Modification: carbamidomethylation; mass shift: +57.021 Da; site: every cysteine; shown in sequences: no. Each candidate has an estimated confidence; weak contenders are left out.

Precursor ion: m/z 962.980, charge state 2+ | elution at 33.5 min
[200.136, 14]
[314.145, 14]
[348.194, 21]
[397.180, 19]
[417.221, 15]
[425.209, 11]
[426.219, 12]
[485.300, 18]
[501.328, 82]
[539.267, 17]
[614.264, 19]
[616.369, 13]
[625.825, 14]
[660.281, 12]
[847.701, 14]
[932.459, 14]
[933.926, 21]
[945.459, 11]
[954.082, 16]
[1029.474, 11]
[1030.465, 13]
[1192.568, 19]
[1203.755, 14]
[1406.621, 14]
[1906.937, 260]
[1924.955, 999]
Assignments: {"y4": 501.328, "b7-NH3": 614.264, "b14-H2O": 1406.621, "a2": 200.136, "parent": 1924.955}
Top candidate: QVAGGSMATTLEYDGLRR
Estimated confidence: 0.60

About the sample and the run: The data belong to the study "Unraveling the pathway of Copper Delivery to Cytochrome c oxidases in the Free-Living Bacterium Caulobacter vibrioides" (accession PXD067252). Taxon: Caulobacter vibrioides NA1000. Recorded for this sample: strain: NA1000; material: whole cells. Protease: trypsin. Recorded on timsTOF Pro.